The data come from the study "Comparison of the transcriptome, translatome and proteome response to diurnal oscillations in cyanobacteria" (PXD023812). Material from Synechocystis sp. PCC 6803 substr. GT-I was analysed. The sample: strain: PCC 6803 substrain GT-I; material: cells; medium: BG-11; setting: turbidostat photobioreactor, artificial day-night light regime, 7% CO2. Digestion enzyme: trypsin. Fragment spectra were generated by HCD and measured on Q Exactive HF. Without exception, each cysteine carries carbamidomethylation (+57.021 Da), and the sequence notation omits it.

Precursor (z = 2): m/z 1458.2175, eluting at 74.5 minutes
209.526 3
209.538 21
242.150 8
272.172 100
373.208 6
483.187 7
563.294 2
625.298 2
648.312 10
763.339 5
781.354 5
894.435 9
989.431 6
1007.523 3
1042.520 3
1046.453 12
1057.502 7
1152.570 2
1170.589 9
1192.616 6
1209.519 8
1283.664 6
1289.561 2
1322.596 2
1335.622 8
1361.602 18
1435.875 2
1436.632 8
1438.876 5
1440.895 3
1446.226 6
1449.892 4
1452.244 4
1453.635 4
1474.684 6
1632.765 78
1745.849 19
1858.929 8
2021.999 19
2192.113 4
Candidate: LQYGFN(deam)GIYLLPVNLYGPEDNFDPR - fairly high, 90%
Modifications: deamidation on N6
Error: +0.9 ppm
Share of listed intensity explained: 75%
Backbone bonds with an ion: 15 of 24
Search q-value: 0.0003
Measured neutral mass: 2914.420 Da
Marked peaks: y(2) = 272.172; y(14) = 1632.765; y(15) = 1745.849; y(17) = 2021.999; y(9) = 1046.453; y(5) = 648.312; b(8) = 894.435; b(10) = 1170.589; y(10) = 1209.519; b(2) = 242.150; y(16) = 1858.929; y(12) = 1436.632; internal YGFN(deam) = 483.187; b(9) = 1057.502; y(8) = 989.431; b(11) = 1283.664; b(7) = 781.354; y(6) = 763.339; y(19) = 2192.113; b(10)-H2O = 1152.570; y(11) = 1322.596